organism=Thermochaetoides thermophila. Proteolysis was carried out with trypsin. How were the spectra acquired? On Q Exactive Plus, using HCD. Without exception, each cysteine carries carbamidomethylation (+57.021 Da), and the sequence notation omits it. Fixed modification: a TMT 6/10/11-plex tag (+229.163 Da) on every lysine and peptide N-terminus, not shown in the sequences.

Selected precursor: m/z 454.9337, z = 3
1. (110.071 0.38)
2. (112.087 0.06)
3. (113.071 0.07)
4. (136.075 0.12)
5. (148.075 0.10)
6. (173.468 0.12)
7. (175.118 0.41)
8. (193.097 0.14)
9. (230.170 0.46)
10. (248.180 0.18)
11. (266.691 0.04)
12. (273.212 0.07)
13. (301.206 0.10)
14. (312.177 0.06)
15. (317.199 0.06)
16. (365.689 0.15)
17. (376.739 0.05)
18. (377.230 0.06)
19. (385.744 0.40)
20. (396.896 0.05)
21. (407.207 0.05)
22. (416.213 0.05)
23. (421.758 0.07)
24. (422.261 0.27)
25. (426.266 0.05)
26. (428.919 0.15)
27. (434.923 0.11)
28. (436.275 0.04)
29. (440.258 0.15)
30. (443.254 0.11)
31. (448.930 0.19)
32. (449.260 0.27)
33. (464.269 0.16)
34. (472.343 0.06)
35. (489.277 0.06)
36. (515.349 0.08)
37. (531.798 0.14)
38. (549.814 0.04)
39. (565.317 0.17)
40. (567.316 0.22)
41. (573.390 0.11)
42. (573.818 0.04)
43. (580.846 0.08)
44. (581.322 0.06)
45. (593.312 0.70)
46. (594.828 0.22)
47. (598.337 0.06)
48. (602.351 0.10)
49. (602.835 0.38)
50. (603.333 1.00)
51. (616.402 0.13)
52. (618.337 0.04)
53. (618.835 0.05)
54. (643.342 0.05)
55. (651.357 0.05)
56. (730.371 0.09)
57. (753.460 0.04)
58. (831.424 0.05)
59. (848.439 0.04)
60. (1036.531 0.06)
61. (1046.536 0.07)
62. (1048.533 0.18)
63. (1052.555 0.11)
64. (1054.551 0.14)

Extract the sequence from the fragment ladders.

Neutral precursor mass: 1361.779 Da, from m/z 454.9337 at charge 3+.

In the b series, reading runs from the N-terminus and begins at a proton (1.007):
b1 301.206: +300.199 = A with the terminal +229.16
b2 464.269: +163.063 = Y
b3 593.312: +129.043 = E
b4 730.371: +137.059 = H
b5 831.424: +101.053 = T
(MH+ - H2O) less the final b ion: 513.35 = a mass that would fit K(+229.16) + R

Sequence with mass gaps: AYEHT[gap 513.35].

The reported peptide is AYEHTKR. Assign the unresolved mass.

K(tmt)R weighs 513.359, for the gap of 513.35.
Its calculated mass is 1361.782 Da, and the precursor gives 1361.779.

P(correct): 99%
Marked peaks: imm. H at 110.071, imm. R-NH3 at 112.087, imm. Y at 136.075, y1 at 175.118, whole tag at 230.170, y2^2+ at 266.691, a1 at 273.212, b1 at 301.206, b4^2+ at 365.689, y4-H2O^2+ at 376.739, y4-NH3^2+ at 377.230, y4^2+ at 385.744, b5-H2O^2+ at 407.207, b5^2+ at 416.213, a2 at 436.275, parent-H2O^3+ at 448.930, parent-NH3^3+ at 449.260, b2 at 464.269, y2-NH3 at 515.349, y6^2+ at 531.798, a3 at 565.317, b3 at 593.312, y3-NH3 at 616.402, b4 at 730.371, y4-NH3 at 753.460, b5 at 831.424